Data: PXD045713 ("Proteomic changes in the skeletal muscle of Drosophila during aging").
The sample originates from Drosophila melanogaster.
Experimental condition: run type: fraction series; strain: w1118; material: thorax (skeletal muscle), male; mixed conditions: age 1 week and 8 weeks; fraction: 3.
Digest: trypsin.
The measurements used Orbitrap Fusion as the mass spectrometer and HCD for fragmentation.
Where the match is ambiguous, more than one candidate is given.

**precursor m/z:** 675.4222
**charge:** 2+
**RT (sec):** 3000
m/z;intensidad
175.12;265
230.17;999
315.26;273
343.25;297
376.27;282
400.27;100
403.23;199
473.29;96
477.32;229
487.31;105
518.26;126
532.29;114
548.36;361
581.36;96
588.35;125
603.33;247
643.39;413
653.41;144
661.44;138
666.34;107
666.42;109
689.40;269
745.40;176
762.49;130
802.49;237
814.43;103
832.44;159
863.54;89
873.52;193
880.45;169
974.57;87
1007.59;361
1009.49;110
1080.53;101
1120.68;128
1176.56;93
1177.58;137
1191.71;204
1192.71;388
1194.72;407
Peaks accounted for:
mz,ion
376.27,y(1) +K[+229.1629]
477.32,y(2) +T
548.36,y(3) +A
661.44,y(4) +I
762.49,y(5) +T
863.54,y(6) +T
1007.59,y(8) +GS
343.25,b(1) +[+229.1629]-I
400.27,b(2) +G
487.31,b(3) +S
588.35,b(4) +T
689.40,b(5) +T
802.49,b(6) +I
873.52,b(7) +A
974.57,b(8) +T
315.26,a(1)
666.42,precursor-H2O^2+
230.17,cleaved tag
Possible identities:
1) [+229.1629]-IGSTTIATK[+229.1629] [almost certain, 99%]
PTMs: a TMT 6/10/11-plex tag on the N-terminus and a TMT 6/10/11-plex tag on K9 | Chemical formula: C54[13C]8H110N12[15N]2O18 | Monoisotopic mass: 1348.8332 Da | Mass error: -2.5 ppm | Matched intensity: 52% | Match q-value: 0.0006